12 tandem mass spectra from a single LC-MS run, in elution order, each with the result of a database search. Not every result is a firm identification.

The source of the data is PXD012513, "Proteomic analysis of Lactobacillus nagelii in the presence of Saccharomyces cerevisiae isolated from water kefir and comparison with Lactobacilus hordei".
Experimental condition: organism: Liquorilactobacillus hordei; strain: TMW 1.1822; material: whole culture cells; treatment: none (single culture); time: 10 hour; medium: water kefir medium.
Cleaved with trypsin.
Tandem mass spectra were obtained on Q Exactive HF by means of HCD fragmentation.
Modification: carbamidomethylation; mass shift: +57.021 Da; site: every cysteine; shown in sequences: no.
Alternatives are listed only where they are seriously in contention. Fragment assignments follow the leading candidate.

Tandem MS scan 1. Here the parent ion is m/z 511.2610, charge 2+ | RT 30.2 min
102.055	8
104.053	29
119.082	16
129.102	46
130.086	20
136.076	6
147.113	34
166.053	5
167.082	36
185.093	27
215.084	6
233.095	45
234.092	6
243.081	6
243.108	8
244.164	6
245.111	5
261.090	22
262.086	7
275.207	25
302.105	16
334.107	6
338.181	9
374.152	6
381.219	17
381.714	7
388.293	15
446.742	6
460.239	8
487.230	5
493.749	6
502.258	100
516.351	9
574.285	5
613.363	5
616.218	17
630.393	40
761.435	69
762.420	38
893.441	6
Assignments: 102.055 -> a1 | 104.053 -> immonium M | 129.102 -> y1-H2O | 130.086 -> y1-NH3 | 147.113 -> y1 | 233.095 -> a2 | 243.081 -> b2-H2O | 243.108 -> internal NQ | 261.090 -> b2 | 275.207 -> y2 | 374.152 -> internal MNQ | 381.219 -> y6++ | 388.293 -> y3 | 446.742 -> y7++ | 487.230 -> internal MNQL | 502.258 -> precursor-H2O++ | 516.351 -> y4 | 613.363 -> y5-NH3 | 616.218 -> b5-H2O | 630.393 -> y5 | 761.435 -> y6
Peptide matches:
  EMMNQLKK: 99%
Mass error: -2.1 ppm
Protein match: Preprotein translocase subunit YajC (BSQ49_03580, A0A3Q8C913)

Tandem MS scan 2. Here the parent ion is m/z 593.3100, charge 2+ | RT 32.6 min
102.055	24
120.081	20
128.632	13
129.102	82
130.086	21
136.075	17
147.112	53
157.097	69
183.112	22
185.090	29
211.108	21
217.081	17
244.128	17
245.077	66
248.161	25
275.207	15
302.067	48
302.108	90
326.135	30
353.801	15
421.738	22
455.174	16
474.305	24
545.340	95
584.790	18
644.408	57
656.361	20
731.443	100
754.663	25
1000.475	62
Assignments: 102.055 -> immonium E | 129.102 -> y1-H2O | 130.086 -> y1-NH3 | 147.112 -> y1 | 183.112 -> a2 | 211.108 -> b2 | 217.081 -> internal ES | 245.077 -> internal DE | 275.207 -> y2 | 326.135 -> b3 | 421.738 -> y8-H2O++ | 455.174 -> b4 | 474.305 -> y4 | 545.340 -> y5 | 584.790 -> precursor-NH3++ | 644.408 -> y6 | 731.443 -> y7
Peptide matches:
  [-17.0265]-QVDESVAAQKK: 99%
Mass error: +1.5 ppm
Protein match: NlpC/P60 domain-containing protein (BSQ49_02730, A0A3S6QSG0)

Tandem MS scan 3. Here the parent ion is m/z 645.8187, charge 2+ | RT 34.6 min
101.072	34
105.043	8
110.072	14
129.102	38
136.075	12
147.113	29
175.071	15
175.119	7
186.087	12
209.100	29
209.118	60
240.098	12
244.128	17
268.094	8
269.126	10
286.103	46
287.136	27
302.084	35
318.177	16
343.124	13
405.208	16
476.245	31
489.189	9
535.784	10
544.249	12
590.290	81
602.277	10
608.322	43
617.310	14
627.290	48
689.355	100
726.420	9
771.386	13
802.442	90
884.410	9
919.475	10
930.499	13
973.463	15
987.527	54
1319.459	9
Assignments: 101.072 -> immonium Q | 129.102 -> y1-H2O | 147.113 -> y1 | 175.071 -> a2 | 186.087 -> internal GQ | 244.128 -> y2-NH3 | 286.103 -> b3-H2O | 287.136 -> y6-NH3++ | 318.177 -> y3 | 343.124 -> b4-H2O | 405.208 -> y4 | 476.245 -> y5 | 489.189 -> b5 | 535.784 -> y11-H2O++ | 590.290 -> y6 | 602.277 -> b6 | 689.355 -> y7 | 802.442 -> y8 | 930.499 -> y9 | 973.463 -> b10 | 987.527 -> y10
Peptide matches:
  DSTGQLVNASGNK: 99%
Mass error: +1.3 ppm

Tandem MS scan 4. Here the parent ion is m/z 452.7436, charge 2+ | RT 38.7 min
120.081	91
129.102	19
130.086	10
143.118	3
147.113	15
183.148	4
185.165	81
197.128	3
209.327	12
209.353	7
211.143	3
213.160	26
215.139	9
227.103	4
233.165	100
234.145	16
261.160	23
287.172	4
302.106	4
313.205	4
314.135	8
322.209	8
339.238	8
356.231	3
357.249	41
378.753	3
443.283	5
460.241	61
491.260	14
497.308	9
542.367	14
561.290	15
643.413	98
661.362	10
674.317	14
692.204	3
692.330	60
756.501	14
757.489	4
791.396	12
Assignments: 129.102 -> y1-H2O | 130.086 -> y1-NH3 | 147.113 -> y1 | 185.165 -> a2 | 213.160 -> b2 | 234.145 -> y2 | 314.135 -> internal PES | 460.241 -> y4 | 561.290 -> y5 | 674.317 -> y6-H2O | 692.330 -> y6 | 791.396 -> y7
Peptide matches:
  LVMTPESK: 99%
Mass error: -1.0 ppm
Protein match: Oleate hydratase (BSQ49_10480, A0A3Q8CAQ5)
Probable co-eluting peptide: FLTGKPIK, charge 2, m/z 452.29; its peaks: 261.160 -> b2 | 357.249 -> y3 | 542.367 -> y5 | 643.413 -> y6 | 756.501 -> y7

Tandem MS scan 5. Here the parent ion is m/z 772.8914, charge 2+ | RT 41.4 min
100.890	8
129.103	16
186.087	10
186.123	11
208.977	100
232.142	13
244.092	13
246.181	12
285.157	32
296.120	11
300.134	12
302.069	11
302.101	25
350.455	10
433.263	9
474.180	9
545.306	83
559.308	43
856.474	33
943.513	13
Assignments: 129.103 -> y1-H2O | 244.092 -> b2 | 246.181 -> y2 | 474.180 -> b4 | 559.308 -> y5 | 856.474 -> y8 | 943.513 -> y9
Peptide matches:
  NEETKSPSIPSEVK: 90%
Mass error: -3.1 ppm
Protein match: Argininosuccinate synthase (argG, A0A3S6QMH3)

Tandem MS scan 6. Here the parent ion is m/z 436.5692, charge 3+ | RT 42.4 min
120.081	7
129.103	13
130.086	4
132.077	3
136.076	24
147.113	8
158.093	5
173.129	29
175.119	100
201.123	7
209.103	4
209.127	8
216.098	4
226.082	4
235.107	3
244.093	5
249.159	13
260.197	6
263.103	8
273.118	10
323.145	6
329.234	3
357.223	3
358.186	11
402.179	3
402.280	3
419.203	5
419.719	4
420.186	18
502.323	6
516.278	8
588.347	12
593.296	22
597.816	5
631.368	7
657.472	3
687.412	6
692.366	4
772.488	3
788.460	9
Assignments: 136.076 -> immonium Y | 158.093 -> y1-NH3 | 173.129 -> internal TV-CO | 175.119 -> y1 | 201.123 -> internal TV | 216.098 -> internal NE-CO | 226.082 -> internal NE-H2O | 244.093 -> internal NE | 249.159 -> a2 | 402.280 -> y3 | 516.278 -> y9++ | 588.347 -> y5 | 597.816 -> y10++ | 687.412 -> y6 | 788.460 -> y7
Peptide matches:
  LYNETVADKVR: 75%
  LYDQTVADKVR: 20%

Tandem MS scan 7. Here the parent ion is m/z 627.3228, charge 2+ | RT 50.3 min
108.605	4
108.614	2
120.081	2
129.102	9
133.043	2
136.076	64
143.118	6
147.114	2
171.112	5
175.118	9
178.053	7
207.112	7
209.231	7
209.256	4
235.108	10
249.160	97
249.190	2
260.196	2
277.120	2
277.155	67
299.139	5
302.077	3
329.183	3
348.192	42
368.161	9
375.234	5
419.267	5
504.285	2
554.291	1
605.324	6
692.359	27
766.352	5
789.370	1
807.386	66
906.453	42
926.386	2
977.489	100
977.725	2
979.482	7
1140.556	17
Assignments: 136.076 -> immonium Y | 143.118 -> internal AV-CO | 171.112 -> internal AV | 175.118 -> y1 | 207.112 -> internal YA-CO | 235.108 -> internal YA | 249.160 -> a2 | 277.155 -> b2 | 348.192 -> b3 | 375.234 -> y3 | 605.324 -> y5 | 692.359 -> y6 | 789.370 -> y7-H2O | 807.386 -> y7 | 906.453 -> y8 | 977.489 -> y9 | 1140.556 -> y10
Peptide matches:
  IYAVDSTETVR: 99%
Mass error: +0.9 ppm
Protein match: 33 kDa chaperonin (hslO, A0A3S6QMP2)

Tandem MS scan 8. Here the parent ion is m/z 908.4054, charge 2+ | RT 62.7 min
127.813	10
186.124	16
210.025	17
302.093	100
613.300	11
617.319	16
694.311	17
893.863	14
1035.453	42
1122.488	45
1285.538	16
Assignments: 694.311 -> b5 | 1035.453 -> y8 | 1122.488 -> y9 | 1285.538 -> y10
Peptide matches:
  TWDKYSPYPEEMNR: 60%
  something unlisted: 40%

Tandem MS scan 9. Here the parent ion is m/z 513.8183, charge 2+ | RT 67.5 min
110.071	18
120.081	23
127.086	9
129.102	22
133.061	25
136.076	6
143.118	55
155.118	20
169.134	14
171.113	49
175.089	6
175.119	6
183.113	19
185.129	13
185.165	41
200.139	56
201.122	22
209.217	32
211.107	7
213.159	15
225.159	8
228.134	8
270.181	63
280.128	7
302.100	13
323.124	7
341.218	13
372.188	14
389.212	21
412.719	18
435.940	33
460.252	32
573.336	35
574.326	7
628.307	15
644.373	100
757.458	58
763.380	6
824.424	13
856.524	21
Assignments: 129.102 -> y1-H2O | 143.118 -> a2 | 171.113 -> b2 | 185.129 -> internal IA | 185.165 -> internal IV-CO | 213.159 -> internal IV | 270.181 -> b3 | 372.188 -> y3-NH3 | 389.212 -> y3 | 460.252 -> y4 | 573.336 -> y5 | 644.373 -> y6 | 757.458 -> y7 | 856.524 -> y8
Peptide matches:
  GIVIALANQK: 99%
Mass error: -1.2 ppm
Protein match: Sporulation initiation inhibitor protein Soj (BSQ49_10735, A0A3S6QWK9)

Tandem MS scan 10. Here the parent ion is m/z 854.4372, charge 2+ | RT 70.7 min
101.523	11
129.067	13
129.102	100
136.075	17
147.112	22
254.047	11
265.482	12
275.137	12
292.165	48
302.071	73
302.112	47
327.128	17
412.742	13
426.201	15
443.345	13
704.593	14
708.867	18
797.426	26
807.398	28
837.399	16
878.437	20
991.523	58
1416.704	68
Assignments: 129.102 -> y1-H2O | 136.075 -> immonium Y | 147.112 -> y1 | 275.137 -> b2-NH3 | 292.165 -> b2 | 327.128 -> internal PND | 426.201 -> internal PNDV | 708.867 -> y13++ | 807.398 -> y7 | 878.437 -> y8 | 991.523 -> y9 | 1416.704 -> y13
Peptide matches:
  KYPNDVLAANDFNVK: 90%
Mass error: -1.7 ppm
Protein match: Cell division ATP-binding protein FtsE (ftsE, A0A3S6QMU9)

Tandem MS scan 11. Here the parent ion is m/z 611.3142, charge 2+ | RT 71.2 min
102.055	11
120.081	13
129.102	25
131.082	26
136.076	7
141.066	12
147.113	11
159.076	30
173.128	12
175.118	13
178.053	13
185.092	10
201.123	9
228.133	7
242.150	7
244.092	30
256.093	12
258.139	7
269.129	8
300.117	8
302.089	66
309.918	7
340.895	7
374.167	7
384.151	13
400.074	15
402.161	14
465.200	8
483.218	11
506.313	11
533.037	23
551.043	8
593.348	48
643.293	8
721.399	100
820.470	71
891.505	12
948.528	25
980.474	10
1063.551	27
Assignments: 120.081 -> immonium F | 131.082 -> a2 | 141.066 -> b2-H2O | 159.076 -> b2 | 175.118 -> y1 | 228.133 -> internal VQ | 244.092 -> internal DGA | 256.093 -> b3-H2O | 374.167 -> a5 | 384.151 -> b5-H2O | 402.161 -> b5 | 483.218 -> b6-H2O | 506.313 -> y4 | 593.348 -> y5 | 721.399 -> y6 | 820.470 -> y7 | 891.505 -> y8 | 948.528 -> y9 | 1063.551 -> y10
Peptide matches:
  GTDGAVQSFLAR: 99%
Mass error: -0.9 ppm
Protein match: CamS family sex pheromone protein (BSQ49_01905, A0A3S6QN81)

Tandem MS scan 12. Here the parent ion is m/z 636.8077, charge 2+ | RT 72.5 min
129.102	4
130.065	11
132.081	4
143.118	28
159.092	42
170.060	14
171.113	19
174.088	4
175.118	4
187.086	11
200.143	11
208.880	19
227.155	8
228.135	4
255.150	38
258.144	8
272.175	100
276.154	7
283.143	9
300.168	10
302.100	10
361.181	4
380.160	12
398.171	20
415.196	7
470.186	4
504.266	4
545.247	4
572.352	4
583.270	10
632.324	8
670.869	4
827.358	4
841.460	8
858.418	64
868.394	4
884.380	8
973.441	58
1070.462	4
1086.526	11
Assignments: 129.102 -> y1-H2O | 159.092 -> immonium W | 258.144 -> y2-H2O | 272.175 -> a2 | 276.154 -> y2 | 300.168 -> b2 | 415.196 -> b3 | 470.186 -> internal DPEQ | 504.266 -> y4 | 583.270 -> internal PEQLD | 632.324 -> y5 | 858.418 -> y7 | 973.441 -> y8 | 1086.526 -> y9
Peptide matches:
  WIDPEQLDEK: 99%
Mass error: -2.0 ppm